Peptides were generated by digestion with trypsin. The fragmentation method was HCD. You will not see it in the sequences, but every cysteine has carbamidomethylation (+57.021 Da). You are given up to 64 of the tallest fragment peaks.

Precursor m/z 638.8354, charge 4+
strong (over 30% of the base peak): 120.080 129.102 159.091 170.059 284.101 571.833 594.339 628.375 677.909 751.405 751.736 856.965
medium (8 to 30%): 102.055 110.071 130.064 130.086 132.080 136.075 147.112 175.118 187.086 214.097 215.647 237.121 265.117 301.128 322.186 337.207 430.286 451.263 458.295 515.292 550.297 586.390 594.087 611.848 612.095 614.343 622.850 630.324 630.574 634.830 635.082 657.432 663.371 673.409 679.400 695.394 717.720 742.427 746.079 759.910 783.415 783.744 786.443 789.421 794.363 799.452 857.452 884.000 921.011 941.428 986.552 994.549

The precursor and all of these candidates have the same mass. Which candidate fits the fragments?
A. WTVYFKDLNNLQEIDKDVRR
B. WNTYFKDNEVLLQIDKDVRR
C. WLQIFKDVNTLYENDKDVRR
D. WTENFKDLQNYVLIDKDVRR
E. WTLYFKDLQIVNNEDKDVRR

The peptide is WNTYFKDNEVLLQIDKDVRR (B).

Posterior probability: 99%
Fragment matches: imm W = 159.091 | y10^2+ = 628.375 | y9^2+ = 571.833 | imm F = 120.080 | y18^3+ 13C = 751.736 | y14^2+ = 856.965 | b2-NH3 = 284.101 | y11^2+ = 677.909 | y18^3+ = 751.405 | y5^2+ = 337.207 | y19^3+ = 789.421 | y16^3+ = 663.371 | imm Y = 136.075 | y3^2+ = 215.647 | y15^2+ = 921.011 | y1 = 175.118 | y16^2+ = 994.549 | y8^2+ = 515.292 | y17^3+ = 717.720 | y13^2+ = 799.452 | y15^3+ = 614.343 | imm E = 102.055 | TY-CO internal = 237.121 | b2 = 301.128 | y5 = 673.409 | y3 = 430.286 | TY internal = 265.117 | y12^2+ = 742.427 | y7^2+ = 451.263